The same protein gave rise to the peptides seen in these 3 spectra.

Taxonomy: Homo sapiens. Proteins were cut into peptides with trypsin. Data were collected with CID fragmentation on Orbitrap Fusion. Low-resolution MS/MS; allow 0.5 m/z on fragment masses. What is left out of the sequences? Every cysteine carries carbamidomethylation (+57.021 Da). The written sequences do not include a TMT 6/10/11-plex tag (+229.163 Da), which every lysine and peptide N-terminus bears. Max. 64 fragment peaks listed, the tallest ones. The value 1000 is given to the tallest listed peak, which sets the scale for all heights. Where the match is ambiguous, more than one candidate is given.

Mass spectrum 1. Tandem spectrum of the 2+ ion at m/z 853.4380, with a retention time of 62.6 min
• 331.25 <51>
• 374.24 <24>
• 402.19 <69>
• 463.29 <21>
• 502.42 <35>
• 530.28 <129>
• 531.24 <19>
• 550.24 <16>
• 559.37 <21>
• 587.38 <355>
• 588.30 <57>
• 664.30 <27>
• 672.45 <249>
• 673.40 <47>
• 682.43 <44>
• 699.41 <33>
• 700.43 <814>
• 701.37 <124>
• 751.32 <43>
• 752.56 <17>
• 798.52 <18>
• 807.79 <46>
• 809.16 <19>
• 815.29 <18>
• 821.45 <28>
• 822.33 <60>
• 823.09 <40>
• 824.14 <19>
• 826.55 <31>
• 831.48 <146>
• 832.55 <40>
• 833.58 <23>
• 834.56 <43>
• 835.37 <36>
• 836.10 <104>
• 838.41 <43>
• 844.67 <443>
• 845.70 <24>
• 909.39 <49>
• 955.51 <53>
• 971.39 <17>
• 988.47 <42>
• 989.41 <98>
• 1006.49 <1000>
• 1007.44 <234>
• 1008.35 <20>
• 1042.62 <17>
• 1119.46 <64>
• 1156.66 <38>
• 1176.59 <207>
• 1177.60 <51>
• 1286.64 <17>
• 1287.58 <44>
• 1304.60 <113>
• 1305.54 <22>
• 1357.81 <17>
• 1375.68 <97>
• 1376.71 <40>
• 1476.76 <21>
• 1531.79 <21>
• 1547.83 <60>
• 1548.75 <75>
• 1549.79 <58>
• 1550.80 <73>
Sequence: TAQGLPGTSNSNSSR
Probability correct: 0.99
Identified fragments: 331.25: b1, 374.24: a2, 402.19: b2, 463.29: y4, 502.42: a3, 530.28: b3, 531.24: b3 M+1, 550.24: y5, 559.37: a4, 587.38: b4, 588.30: b4 M+1, 664.30: y6, 672.45: a5, 682.43: b5-H2O, 700.43: b5, 701.37: b5 M+1, 751.32: y7, 826.55: a7, 844.67: parent-H2O++, 909.39: y9, 955.51: b8, 988.47: y10-H2O, 989.41: y10-NH3, 1006.49: y10, 1007.44: y10 M+1, 1042.62: b9, 1119.46: y11, 1156.66: b10, 1176.59: y12, 1177.60: y12 M+1, 1286.64: y13-H2O, 1287.58: y13-NH3, 1304.60: y13, 1305.54: y13 M+1, 1375.68: y14, 1376.71: y14 M+1, 1531.79: b14

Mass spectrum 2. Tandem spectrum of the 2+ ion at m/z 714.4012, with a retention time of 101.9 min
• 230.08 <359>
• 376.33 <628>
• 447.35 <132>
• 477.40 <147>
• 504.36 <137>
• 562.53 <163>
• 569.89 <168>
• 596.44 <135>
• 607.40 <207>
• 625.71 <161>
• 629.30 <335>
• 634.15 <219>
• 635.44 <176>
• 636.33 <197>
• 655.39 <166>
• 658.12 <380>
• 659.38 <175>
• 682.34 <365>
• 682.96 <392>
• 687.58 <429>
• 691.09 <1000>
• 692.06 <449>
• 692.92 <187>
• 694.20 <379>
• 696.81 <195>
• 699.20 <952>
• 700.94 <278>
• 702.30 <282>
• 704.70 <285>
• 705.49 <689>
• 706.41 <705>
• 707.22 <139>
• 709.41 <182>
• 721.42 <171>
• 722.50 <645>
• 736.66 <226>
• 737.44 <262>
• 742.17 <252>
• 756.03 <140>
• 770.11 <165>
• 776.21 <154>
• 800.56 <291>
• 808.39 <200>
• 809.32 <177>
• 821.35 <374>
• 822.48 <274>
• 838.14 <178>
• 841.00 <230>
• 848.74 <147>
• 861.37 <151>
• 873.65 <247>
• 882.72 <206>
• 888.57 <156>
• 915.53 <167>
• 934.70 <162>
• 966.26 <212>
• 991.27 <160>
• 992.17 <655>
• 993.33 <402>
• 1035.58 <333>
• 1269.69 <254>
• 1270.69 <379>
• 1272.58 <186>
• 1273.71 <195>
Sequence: YTIDAMQK
Probability correct: 0.99
Identified fragments: 376.33: y1, 504.36: y2, 607.40: b3, 635.44: y3, 705.49: parent-H2O++, 706.41: y4, 707.22: y4 M+1, 722.50: b4, 821.35: y5, 1035.58: y7

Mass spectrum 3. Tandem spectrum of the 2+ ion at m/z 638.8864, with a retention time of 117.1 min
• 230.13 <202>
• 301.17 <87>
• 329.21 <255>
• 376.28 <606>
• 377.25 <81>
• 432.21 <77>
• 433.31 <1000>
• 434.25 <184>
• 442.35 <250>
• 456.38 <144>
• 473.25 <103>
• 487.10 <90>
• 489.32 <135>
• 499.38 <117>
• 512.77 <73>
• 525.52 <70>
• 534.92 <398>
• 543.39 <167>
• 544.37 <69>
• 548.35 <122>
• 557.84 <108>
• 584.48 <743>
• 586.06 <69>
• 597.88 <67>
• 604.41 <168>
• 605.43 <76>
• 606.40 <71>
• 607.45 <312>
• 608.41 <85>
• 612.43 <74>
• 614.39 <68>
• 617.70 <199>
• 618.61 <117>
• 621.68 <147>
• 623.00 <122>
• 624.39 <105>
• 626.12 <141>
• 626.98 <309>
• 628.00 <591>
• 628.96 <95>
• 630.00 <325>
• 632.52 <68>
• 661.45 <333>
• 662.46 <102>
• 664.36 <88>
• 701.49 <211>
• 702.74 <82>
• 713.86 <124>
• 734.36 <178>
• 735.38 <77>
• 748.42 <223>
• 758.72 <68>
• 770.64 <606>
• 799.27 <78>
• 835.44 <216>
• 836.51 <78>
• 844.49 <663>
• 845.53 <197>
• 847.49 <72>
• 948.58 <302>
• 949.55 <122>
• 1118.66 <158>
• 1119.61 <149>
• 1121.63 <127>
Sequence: VLTWDGK
Probability correct: 0.99
Identified fragments: 301.17: a1, 329.21: b1, 376.28: y1, 377.25: y1 M+1, 433.31: y2, 434.25: y2 M+1, 442.35: b2, 525.52: b3-H2O, 543.39: b3, 544.37: b3 M+1, 548.35: y3, 630.00: parent-H2O++, 701.49: a4, 734.36: y4, 735.38: y4 M+1, 835.44: y5, 836.51: y5 M+1, 844.49: b5, 845.53: b5 M+1, 948.58: y6, 949.55: y6 M+1

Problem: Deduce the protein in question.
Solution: Ubiquitin carboxyl-terminal hydrolase 36 (USP36, Q9P275).

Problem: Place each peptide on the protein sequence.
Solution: YTIDAMQK (215-222), TAQGLPGTSNSNSSR (549-563), VLTWDGK (1042-1048).

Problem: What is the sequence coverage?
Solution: Coverage 3% (30/1123 residues).